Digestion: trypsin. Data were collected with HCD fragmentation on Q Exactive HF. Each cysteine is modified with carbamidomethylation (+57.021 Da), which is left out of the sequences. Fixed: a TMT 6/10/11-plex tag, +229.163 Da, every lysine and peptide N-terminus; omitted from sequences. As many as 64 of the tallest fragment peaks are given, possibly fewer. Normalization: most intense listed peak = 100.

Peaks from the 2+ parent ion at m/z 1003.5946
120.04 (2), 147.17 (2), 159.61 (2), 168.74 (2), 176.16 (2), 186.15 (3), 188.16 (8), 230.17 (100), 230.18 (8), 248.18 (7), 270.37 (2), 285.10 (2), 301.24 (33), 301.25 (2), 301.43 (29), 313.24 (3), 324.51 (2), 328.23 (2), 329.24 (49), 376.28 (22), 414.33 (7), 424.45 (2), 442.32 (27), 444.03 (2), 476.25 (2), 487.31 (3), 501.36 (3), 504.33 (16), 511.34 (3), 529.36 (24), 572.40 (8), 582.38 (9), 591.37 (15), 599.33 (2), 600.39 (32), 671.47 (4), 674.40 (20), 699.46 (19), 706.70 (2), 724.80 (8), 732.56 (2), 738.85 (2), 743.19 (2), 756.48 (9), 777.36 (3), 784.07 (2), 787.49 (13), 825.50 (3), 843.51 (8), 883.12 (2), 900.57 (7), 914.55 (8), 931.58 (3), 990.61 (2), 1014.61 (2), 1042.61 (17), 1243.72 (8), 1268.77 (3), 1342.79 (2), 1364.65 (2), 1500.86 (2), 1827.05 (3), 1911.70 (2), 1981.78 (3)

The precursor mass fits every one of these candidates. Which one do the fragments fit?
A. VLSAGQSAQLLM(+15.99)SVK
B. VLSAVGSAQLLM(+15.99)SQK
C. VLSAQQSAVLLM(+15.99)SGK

The answer is B, VLSAVGSAQLLM(+15.99)SQK. The b and y ion matches total 5 for A, 13 for B and 5 for C.

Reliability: 99%
What each peak is: intact tag at 230.17, b1 at 329.24, a1 at 301.24, b4 at 600.39, b2 at 442.32, b3 at 529.36, y1 at 376.28, y4-CH4SO at 674.40, b5 at 699.46, b9 at 1042.61, y2 at 504.33, y3 at 591.37, y5-CH4SO at 787.49, b4-H2O at 582.38, b6 at 756.48, y10-CH4SO at 1243.72, b7 at 843.51, b8 at 914.55, a4 at 572.40, a2 at 414.33, y6-CH4SO at 900.57, a5 at 671.47, y2-NH3 at 487.31, b3-H2O at 511.34, b7-H2O at 825.50, a3 at 501.36, b11 at 1268.77, y13-CH4SO at 1500.86, y11-CH4SO at 1342.79, a9 at 1014.61